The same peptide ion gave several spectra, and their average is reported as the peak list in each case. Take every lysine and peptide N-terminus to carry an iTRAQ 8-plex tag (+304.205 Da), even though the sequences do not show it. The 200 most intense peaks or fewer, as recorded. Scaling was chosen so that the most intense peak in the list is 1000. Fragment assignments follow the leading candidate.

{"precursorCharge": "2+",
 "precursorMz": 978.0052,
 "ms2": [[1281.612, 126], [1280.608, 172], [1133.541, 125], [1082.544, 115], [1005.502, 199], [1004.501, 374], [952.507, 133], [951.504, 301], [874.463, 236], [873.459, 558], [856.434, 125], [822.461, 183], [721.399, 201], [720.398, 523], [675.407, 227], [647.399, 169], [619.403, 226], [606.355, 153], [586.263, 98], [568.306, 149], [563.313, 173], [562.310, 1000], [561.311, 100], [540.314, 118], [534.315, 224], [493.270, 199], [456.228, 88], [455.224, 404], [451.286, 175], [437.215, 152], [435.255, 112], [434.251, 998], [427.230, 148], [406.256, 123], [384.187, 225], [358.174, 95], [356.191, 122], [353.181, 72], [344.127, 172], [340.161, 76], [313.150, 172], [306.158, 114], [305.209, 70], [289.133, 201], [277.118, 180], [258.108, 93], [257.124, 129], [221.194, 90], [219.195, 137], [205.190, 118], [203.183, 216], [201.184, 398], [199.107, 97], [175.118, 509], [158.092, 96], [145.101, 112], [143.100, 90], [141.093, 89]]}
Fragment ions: b2+ 562.310, b1+ 434.251, y9+ 873.459, y1+ 175.118, int. PTGGAA 455.224, y10+ 1004.501, b5+ 951.504, y9+ M+1 874.463, int. PTGGA 384.187, a2+ 534.315, y2-NH3+ 289.133, y10+ M+1 1005.502, b4+ 822.461, int. FE 277.118, b2+ M+1 563.313, int. PTGG 313.150, a3+ 647.399, b5+ M+1 952.507, int. GGAA 257.124, y9-NH3+ 856.434, y11+ 1133.541, a1+ 406.256, b6+ 1082.544, y2+ 306.158, b1+ M+1 435.255, y5+ 561.311, int. PT 199.107, y1-NH3+ 158.092, int. PTGGAA M+1 456.228, whole tag 305.209
Peptide: EQIFEMPTGGAAIMR, very strong
Theoretical neutral mass: 1953.9959 Da
Share of listed intensity explained: 62%
Order taken from the database: I3-F4, P7-G10, A11-I13

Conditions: The analysed material came from Arabidopsis thaliana. Ion dissociation was performed by HCD.